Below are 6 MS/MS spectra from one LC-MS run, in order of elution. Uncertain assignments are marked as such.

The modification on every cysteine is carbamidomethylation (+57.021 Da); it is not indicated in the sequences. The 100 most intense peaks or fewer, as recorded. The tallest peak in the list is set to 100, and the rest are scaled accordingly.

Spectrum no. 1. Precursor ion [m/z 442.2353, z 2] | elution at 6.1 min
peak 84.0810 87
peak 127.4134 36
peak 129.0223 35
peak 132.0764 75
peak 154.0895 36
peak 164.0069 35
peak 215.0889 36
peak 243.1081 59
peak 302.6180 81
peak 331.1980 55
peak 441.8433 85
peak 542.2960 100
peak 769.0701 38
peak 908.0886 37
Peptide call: NQVPNPSK
Probability correct: 0.90
Formula: C37H62N12O13
Explained intensity: 38%
Backbone bonds with an ion: 3 of 7
Identified fragments:
m/z 542.2960: y5
m/z 84.0810: imm K-NH3
m/z 243.1081: b2
m/z 331.1980: y3

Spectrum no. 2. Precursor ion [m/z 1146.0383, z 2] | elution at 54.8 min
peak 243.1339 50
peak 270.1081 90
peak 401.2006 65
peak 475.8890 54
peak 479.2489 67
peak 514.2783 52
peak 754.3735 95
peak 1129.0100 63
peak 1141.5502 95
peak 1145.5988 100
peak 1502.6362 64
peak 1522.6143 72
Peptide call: ASEILEQESYSNSVFQSGTSK
Probability correct: 0.90
Formula: C97H151N25O39
Explained intensity: 59%
Backbone bonds with an ion: 5 of 20
Identified fragments:
m/z 1141.5502: y11
m/z 754.3735: y7
m/z 270.1081: b3-H2O
m/z 479.2489: y5
m/z 401.2006: b4
m/z 514.2783: b5
m/z 243.1339: internal-EI

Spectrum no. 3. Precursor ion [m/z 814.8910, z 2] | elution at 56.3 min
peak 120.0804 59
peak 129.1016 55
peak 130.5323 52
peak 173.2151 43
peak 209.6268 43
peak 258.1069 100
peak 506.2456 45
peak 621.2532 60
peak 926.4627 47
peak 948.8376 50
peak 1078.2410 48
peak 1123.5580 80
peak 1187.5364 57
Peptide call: AADALNM(ox)SFTGVM(ox)LR
Probability correct: 0.60
Identified fragments:
m/z 258.1069: b3
m/z 1123.5580: y10-CH4SO
m/z 120.0804: imm F
m/z 1187.5364: y10
m/z 926.4627: y8

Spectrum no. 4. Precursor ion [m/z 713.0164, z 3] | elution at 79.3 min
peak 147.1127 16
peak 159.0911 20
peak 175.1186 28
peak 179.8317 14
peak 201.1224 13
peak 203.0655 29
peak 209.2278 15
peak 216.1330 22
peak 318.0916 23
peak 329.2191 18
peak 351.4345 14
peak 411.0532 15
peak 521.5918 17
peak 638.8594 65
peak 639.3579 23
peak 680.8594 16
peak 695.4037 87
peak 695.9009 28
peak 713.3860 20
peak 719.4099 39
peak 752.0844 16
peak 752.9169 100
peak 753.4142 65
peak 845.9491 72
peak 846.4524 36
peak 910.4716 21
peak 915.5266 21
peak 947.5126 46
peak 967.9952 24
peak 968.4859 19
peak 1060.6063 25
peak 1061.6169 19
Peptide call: SDDEWDIGNLSFTLVNRR
Probability correct: 0.90
Formula: C92H141N27O32
Explained intensity: 64%
Backbone bonds with an ion: 7 of 17
Identified fragments:
m/z 752.9169: y13^2
m/z 695.4037: y12^2
m/z 845.9491: y14^2
m/z 753.4142: y13^2 M+1
m/z 638.8594: y11^2
m/z 846.4524: y14^2 M+1
m/z 203.0655: b2
m/z 175.1186: y1
m/z 695.9009: y12^2 M+1
m/z 967.9952: y16^2
m/z 318.0916: b3
m/z 639.3579: y11^2 M+1
m/z 910.4716: y15^2
m/z 159.0911: imm W
m/z 201.1224: internal-LS

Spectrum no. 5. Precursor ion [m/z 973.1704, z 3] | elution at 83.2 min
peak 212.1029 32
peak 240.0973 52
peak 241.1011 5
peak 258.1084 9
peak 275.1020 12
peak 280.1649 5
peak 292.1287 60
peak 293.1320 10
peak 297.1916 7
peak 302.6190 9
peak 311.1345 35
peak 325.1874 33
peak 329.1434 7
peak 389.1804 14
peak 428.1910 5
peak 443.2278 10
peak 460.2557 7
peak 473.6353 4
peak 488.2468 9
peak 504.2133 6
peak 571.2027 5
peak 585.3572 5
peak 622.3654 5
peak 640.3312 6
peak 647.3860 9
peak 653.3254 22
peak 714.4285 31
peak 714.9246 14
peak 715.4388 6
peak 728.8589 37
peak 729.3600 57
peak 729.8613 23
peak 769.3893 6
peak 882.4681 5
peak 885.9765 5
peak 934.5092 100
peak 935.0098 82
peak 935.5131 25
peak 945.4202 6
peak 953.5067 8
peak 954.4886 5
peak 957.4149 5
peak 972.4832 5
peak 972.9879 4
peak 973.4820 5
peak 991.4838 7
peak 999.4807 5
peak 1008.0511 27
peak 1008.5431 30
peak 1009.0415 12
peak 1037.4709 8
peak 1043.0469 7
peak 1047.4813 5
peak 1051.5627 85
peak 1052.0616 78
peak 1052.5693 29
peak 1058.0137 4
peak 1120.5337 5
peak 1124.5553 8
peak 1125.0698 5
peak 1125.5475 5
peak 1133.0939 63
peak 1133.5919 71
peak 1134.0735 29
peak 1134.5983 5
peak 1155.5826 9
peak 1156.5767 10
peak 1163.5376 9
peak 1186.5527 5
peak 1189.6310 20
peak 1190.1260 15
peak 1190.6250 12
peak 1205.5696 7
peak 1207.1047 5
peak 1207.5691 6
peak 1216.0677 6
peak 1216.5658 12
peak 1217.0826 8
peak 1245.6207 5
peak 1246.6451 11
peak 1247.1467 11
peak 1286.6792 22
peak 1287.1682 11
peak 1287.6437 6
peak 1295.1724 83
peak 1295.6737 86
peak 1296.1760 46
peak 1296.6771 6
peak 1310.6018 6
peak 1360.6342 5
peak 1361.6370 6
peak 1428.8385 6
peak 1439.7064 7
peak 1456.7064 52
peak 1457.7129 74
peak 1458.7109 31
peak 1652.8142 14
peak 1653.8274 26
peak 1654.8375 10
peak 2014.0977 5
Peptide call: (ac)-AGSAPNLYSFPNNDALAQQLRPYVLR
Probability correct: 0.90
Formula: C131H201N37O39
Explained intensity: 59%
Backbone bonds with an ion: 12 of 25
Identified fragments:
m/z 934.5092: y16^2
m/z 1295.6737: y22^2 M+1
m/z 1051.5627: y18^2
m/z 1295.1724: y22^2
m/z 935.0098: y16^2 M+1
m/z 1052.0616: y18^2 M+1
m/z 1133.5919: y19^2 M+1
m/z 1133.0939: y19^2
m/z 240.0973: b3-H2O
m/z 1296.1760: y22^2 M+2
m/z 311.1345: b4-H2O
m/z 325.1874: internal-PNL
m/z 212.1029: internal-PN
m/z 714.4285: y12^2
m/z 1052.5693: y18^2 M+2
m/z 1008.0511: y17^2
m/z 935.5131: y16^2 M+2
m/z 653.3254: b7
m/z 1286.6792: y22-NH3^2
m/z 1189.6310: y20^2
m/z 1190.1260: y20^2 M+1
m/z 714.9246: y12^2 M+1
m/z 1190.6250: y20^2 M+2
m/z 1247.1467: y21^2 M+1
m/z 1246.6451: y21^2
m/z 258.1084: b3
m/z 647.3860: y5
m/z 1124.5553: y19-NH3^2
m/z 329.1434: b4
m/z 1043.0469: y18-NH3^2
m/z 1296.6771: y22^2 M+3
m/z 241.1011: b3-H2O M+1
m/z 622.3654: y10^2
m/z 885.9765: y15^2
Probably co-isolated: YQPVPGFSDALEQFAFK [z=2] - b2 292.1287, b3 389.1804, b4 488.2468, y6 769.3893, y7 882.4681, y8 953.5067, y13 1456.7064

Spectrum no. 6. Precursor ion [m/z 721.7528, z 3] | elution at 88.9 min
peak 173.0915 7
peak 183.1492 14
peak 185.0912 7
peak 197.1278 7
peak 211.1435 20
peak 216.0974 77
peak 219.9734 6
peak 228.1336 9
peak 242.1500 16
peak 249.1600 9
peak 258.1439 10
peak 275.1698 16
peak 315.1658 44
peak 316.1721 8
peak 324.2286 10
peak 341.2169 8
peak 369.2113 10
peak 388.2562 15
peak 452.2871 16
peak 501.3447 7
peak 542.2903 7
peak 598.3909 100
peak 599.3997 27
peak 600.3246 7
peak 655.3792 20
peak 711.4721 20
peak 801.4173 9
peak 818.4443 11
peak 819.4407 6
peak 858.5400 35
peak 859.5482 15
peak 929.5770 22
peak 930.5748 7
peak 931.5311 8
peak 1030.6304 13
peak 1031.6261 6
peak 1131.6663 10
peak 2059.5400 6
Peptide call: TNVVQLYLTTTAFLPLLQK
Probability correct: 0.99
Formula: C102H167N23O28
Explained intensity: 92%
Backbone bonds with an ion: 15 of 18
Identified fragments:
m/z 598.3909: y5
m/z 216.0974: b2
m/z 315.1658: b3
m/z 858.5400: y7
m/z 599.3997: y5 M+1
m/z 929.5770: y8
m/z 211.1435: internal-LP
m/z 655.3792: b6
m/z 711.4721: y6
m/z 452.2871: internal-PLLQ
m/z 242.1500: internal-QL
m/z 275.1698: y2
m/z 388.2562: y3
m/z 859.5482: y7 M+1
m/z 183.1492: internal-LP-CO
m/z 1030.6304: y9
m/z 818.4443: b7
m/z 1131.6663: y10
m/z 324.2286: internal-LPL
m/z 258.1439: y2-NH3
m/z 228.1336: internal-VQ
m/z 801.4173: b7-NH3
m/z 931.5311: b8
m/z 316.1721: b3 M+1
m/z 341.2169: internal-VQL
m/z 930.5748: y8 M+1
m/z 173.0915: internal-TA
m/z 542.2903: b5
m/z 501.3447: y4
m/z 1031.6261: y9 M+1
m/z 819.4407: b7 M+1

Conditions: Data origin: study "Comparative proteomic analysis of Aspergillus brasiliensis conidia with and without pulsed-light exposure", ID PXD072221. Source species: Aspergillus brasiliensis CBS 101740. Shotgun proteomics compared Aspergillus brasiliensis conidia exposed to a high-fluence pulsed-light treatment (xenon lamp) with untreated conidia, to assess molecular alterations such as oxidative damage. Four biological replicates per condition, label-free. Sample details: strain: CBS 101740; material: conidia; treatment: pulsed light; dose: 1.24 J/cm2. Digestion of the proteins employed trypsin. The data come from Q Exactive HF.